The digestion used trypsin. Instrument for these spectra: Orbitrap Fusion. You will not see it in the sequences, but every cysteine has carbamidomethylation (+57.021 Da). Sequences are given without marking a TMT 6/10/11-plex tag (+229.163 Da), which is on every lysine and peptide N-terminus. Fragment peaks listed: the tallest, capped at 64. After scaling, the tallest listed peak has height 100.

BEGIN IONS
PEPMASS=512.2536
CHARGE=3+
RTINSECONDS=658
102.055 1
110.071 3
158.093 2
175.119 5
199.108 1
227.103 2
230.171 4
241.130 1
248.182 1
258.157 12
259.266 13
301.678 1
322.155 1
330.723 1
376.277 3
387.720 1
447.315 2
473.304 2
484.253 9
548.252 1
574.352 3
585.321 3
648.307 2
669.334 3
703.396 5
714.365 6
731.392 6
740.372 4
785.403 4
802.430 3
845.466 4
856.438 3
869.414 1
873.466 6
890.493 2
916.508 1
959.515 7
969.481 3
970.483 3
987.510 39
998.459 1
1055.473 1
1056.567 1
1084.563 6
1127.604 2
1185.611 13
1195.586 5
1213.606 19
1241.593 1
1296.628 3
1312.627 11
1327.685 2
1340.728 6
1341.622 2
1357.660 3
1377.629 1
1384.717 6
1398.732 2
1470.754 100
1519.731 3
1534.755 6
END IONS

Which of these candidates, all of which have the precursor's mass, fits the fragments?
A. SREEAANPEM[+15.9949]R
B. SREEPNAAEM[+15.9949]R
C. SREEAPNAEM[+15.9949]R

Answer: A
b and y ions matched in the spectrum: 11 for A, 7 for B and 8 for C.

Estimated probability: 99%
Assigned peaks:
175.119 → y1
322.155 → y2
548.252 → y4
473.304 → b2
301.678 → b3(2+)
731.392 → b4
802.430 → b5
873.466 → b6
987.510 → b7
1084.563 → b8
1213.606 → b9
158.093 → y1-NH3
258.157 → y2-CH4SO
484.253 → y4-CH4SO
669.334 → y6-CH4SO
740.372 → y7-CH4SO
869.414 → y8-CH4SO
998.459 → y9-CH4SO
585.321 → b3-NH3
714.365 → b4-NH3
785.403 → b5-NH3
856.438 → b6-NH3
970.483 → b7-NH3
1195.586 → b9-H2O
574.352 → a3
703.396 → a4
845.466 → a6
959.515 → a7
1056.567 → a8
1185.611 → a9
1534.755 → precursor
102.055 → E immonium
230.171 → tag ion